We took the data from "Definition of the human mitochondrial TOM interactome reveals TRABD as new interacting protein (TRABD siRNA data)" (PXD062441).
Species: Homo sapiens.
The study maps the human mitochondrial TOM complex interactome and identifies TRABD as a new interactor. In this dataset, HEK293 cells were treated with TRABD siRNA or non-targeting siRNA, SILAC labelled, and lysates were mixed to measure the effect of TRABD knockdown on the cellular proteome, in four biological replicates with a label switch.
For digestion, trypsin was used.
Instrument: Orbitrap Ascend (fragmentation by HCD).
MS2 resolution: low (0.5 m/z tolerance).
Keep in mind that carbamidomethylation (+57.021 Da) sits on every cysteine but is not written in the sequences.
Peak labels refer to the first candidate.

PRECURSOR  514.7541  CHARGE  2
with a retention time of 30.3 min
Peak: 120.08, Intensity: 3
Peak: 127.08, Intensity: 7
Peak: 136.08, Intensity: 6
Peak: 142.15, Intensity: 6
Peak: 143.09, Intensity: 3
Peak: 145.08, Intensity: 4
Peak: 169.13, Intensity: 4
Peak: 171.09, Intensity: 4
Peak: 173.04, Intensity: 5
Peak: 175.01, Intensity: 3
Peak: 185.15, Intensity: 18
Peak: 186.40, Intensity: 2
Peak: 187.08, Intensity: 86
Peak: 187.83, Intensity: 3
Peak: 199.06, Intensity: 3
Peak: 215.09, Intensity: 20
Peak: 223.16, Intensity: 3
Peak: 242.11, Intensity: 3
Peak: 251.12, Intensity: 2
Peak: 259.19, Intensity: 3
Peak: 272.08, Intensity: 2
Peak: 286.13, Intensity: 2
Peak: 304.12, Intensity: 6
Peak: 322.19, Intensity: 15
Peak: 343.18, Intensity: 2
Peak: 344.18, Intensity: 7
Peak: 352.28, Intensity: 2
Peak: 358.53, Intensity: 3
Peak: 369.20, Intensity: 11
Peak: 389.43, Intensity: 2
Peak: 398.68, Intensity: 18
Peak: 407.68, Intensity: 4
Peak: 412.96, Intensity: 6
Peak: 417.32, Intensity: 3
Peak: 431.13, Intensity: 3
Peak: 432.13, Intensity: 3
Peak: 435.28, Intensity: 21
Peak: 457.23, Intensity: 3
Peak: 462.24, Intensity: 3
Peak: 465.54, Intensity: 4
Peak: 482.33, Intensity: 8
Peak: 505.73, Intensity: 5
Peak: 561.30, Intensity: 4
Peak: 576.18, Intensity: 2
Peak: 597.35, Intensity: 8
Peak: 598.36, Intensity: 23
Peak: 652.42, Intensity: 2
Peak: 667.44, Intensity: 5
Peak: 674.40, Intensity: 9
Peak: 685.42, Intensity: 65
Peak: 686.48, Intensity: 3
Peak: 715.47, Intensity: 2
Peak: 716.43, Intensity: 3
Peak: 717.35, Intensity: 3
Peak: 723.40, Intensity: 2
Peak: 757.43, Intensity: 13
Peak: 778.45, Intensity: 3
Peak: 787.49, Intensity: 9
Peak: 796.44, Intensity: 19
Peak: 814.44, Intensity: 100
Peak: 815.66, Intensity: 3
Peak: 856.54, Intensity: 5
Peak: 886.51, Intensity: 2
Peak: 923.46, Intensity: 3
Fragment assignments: {"185.15": "y1 +R[Label:13C(6)15N(4)]", "322.19": "y2 +H", "435.28": "y3 +I", "598.36": "y4 +Y", "685.42": "y5 +S", "343.18": "y5²⁺", "814.44": "y6 +E", "407.68": "y6²⁺", "457.23": "y7²⁺ +V", "215.09": "b2 +DV", "344.18": "b3 +E", "431.13": "b4 +S", "417.32": "y3-H2O", "667.44": "y5-H2O", "796.44": "y6-H2O", "398.68": "y6-H2O²⁺", "576.18": "b5-H2O", "187.08": "a2", "136.08": "immonium Y", "686.48": "y5 13C"}
Interpretation: DVESYIHR[Label:13C(6)15N(4)]
Confidence: 0.99
Modifications: a heavy SILAC label on R8; Chemical formula: C38[13C]6H67N9[15N]4O15; Monoisotopic mass: 1027.4962 Da; Error: -2.5 ppm; Intensity explained: 69%; Bond coverage: 7 of 7; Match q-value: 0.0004; Observed mass: 1027.494 Da; Stretches of unproven order: none